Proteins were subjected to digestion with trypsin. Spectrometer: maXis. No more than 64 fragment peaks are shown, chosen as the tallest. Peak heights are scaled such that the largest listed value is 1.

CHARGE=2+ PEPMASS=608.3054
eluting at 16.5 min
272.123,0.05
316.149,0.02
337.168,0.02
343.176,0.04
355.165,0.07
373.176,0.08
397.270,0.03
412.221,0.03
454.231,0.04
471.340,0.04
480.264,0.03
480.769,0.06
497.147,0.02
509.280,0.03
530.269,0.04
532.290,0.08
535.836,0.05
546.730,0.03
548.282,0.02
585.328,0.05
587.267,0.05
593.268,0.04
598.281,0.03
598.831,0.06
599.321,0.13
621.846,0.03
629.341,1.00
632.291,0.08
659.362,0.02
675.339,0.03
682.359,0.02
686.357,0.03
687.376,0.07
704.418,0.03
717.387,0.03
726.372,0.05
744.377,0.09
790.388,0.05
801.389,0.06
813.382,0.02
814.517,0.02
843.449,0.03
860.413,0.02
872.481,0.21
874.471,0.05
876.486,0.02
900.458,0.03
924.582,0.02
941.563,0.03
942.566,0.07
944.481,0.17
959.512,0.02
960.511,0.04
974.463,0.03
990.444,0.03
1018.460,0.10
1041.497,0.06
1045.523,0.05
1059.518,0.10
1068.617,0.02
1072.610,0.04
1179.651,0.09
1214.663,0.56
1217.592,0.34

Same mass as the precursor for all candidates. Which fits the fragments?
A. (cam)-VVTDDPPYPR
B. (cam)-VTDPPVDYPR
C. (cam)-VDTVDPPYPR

C. Number of matched b and y ions: 7 for A, 5 for B and 11 for C.

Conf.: strong, 85%
Ions assigned: 272.123 is b2; 355.165 is b3-H2O; 373.176 is b3; 454.231 is b4-H2O; 530.269 is y9^2; 532.290 is y4; 587.267 is b5; 629.341 is y5; 726.372 is y6-H2O; 744.377 is y6; 843.449 is y7; 944.481 is y8; 1041.497 is b9; 1059.518 is y9